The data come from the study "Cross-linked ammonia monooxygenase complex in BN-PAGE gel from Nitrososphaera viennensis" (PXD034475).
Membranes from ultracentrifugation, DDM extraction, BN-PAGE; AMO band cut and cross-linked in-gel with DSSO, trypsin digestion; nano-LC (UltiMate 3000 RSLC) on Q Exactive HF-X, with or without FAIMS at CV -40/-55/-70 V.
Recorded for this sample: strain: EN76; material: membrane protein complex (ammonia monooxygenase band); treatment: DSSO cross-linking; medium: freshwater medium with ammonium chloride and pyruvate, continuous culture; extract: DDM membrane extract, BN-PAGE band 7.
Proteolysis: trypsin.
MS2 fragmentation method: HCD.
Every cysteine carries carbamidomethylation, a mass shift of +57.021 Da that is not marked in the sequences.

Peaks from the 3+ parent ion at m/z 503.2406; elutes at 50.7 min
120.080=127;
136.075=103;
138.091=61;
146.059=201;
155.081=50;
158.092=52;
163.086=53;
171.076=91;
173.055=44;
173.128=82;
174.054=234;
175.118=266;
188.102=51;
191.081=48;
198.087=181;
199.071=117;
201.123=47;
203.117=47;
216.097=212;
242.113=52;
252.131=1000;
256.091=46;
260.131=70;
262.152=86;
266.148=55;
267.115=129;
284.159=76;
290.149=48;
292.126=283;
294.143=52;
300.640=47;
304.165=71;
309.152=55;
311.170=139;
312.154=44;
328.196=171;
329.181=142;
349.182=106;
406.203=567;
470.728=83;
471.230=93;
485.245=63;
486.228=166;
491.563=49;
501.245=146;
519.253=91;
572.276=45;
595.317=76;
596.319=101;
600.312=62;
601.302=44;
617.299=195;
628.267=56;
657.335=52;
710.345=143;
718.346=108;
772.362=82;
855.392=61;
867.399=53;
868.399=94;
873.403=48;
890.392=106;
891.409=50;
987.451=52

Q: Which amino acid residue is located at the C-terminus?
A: Arginine [R].

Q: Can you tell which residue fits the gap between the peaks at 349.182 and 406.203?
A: Measured gap 57.021 versus residue mass 57.021: a match to glycine (G).

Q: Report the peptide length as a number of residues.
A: Number of residues: 14.

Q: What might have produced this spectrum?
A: QSIW(+3.99)VGDTNPGSSR
Confidence: 90%
Alternative assignments: n/a

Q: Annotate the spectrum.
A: 175.118 y_1; 262.152 y_2; 349.182 y_3; 406.203 y_4; 252.131 y_5²⁺; 617.299 y_6; 309.152 y_6²⁺; 718.346 y_7; 890.392 y_9; 216.097 b_2; 329.181 b_3; 519.253 b_4; 891.409 b_8; 158.092 y_1-NH3; 485.245 y_5-H2O; 486.228 y_5-NH3; 300.640 y_6-NH3²⁺; 198.087 b_2-H2O; 199.071 b_2-NH3; 311.170 b_3-H2O; 312.154 b_3-NH3; 501.245 b_4-H2O; 600.312 b_5-H2O; 657.335 b_6-H2O; 772.362 b_7-H2O; 873.403 b_8-H2O; 987.451 b_9-H2O; 188.102 a_2; 155.081 int PG; 173.055 int GD; 173.128 int SI-CO; 201.123 int SI; 242.113 int PGS; 290.149 int W(+3.99)V; 304.165 int IW(+3.99)

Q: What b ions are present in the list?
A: b2, b3, b4 and b8.

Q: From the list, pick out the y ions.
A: y1, y2, y3, y4, y5, y6, y7 and y9.

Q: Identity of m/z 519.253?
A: The annotation at m/z 519.253 is b_4, which stands for the first 4 residues (QSIW), charge 1+.